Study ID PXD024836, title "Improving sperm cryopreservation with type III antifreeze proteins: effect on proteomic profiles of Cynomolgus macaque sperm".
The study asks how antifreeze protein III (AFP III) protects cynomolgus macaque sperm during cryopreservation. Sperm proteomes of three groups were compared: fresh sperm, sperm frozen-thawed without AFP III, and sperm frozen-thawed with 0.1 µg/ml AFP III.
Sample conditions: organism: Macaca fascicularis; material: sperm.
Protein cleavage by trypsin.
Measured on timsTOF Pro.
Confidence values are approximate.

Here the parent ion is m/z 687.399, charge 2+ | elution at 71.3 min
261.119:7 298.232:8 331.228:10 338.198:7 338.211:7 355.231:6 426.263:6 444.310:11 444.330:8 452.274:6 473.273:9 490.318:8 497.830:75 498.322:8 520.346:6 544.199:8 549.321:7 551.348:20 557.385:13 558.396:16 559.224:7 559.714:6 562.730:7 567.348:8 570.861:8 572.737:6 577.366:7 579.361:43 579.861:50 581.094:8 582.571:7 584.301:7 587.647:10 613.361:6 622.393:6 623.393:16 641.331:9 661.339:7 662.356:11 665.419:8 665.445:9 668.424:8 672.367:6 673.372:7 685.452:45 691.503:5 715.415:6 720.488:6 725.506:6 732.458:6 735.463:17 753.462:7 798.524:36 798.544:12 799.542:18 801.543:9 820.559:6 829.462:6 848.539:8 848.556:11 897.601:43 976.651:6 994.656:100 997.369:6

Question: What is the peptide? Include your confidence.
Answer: SEYPVIQLLALK (confident, 99%)

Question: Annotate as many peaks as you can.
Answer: 261.119 [int(YP)]; 331.228 [y3]; 355.231 [int(IQL)]; 426.263 [int(QLLA)]; 444.310 [y4]; 473.273 [int(YPVI)]; 497.830 [y9++]; 551.348 [int(PVIQL)]; 579.361 [y10++]; 579.861 [y10++ isotope]; 668.424 [y6-NH3]; 685.452 [y6]; 798.544 [y7]; 897.601 [y8]; 994.656 [y9]

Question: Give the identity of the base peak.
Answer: m/z 994.656 is assigned as y9, that is, the last 9 residues (PVIQLLALK), charge 1+.

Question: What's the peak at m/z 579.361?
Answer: The peak at m/z 579.361 comes from y10++, that is, the last 10 residues (YPVIQLLALK), charge 2+.

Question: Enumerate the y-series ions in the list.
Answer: y3, y4, y6, y7, y8, y9 and y10.

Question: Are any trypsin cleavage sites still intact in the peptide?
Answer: No missed sites.